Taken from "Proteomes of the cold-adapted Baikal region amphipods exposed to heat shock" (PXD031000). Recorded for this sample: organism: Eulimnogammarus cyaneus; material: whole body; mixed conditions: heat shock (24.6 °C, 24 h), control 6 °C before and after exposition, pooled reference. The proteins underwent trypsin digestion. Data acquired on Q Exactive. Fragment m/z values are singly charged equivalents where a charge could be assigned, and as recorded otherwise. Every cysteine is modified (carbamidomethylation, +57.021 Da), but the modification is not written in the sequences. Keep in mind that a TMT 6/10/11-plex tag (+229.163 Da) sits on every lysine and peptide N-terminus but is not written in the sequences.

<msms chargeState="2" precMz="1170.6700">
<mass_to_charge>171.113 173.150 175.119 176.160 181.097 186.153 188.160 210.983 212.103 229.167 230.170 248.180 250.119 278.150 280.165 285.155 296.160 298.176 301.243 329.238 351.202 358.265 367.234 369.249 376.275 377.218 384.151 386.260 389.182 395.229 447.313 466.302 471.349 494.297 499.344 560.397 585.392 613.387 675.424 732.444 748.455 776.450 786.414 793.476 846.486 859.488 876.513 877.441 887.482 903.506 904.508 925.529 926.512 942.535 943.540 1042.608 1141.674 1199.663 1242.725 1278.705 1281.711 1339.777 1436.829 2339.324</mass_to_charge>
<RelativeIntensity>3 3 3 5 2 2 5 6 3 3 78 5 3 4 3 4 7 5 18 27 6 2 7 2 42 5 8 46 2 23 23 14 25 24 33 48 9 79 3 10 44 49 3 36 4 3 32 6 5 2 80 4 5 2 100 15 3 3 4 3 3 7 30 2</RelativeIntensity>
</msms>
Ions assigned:
* 376.28 = y_1 +K
* 447.31 = y_2 +A
* 560.40 = y_3 +L
* 675.42 = y_4 +D
* 732.44 = y_5 +G
* 846.49 = y_6 +N
* 943.54 = y_7 +P
* 1042.61 = y_8 +V
* 1141.67 = y_9 +V
* 1242.73 = y_10 +T
* 1339.78 = y_11 +P
* 1436.83 = y_12 +P
* 329.24 = b_1 +V
* 386.26 = b_2 +G
* 499.34 = b_3 +I
* 613.39 = b_4 +N
* 776.45 = b_5 +Y
* 904.51 = b_6 +Q
* 1199.66 = b_9 +PPT
* 925.53 = y_7-H2O
* 926.51 = y_7-NH3
* 887.48 = b_6-NH3
* 1281.71 = b_10-NH3
* 301.24 = a_1
* 358.27 = a_2
* 471.35 = a_3
* 585.39 = a_4
* 748.46 = a_5
* 876.51 = a_6
* 171.11 = internal GI
* 212.10 = internal PN
* 278.15 = internal PPT-H2O
* 280.17 = internal PTV-H2O
* 285.16 = internal GIN
* 296.16 = internal PPT
* 298.18 = internal PTV
* 384.15 = internal PNGD
* 389.18 = internal YQP
* 395.23 = internal PPTV
* 494.30 = internal PPTVV
* 230.17 = tag ion
Suggested sequence: VGINYQPPTVVPNGDLAK
Assignment confidence: 99%
Other candidates: n/a
Molecular formula: C101[13C]8H176N24[15N]2O30
Calculated monoisotopic mass: 2339.3255 Da
Matched intensity: 88%
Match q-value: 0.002
Precursor neutral mass: 2339.325 Da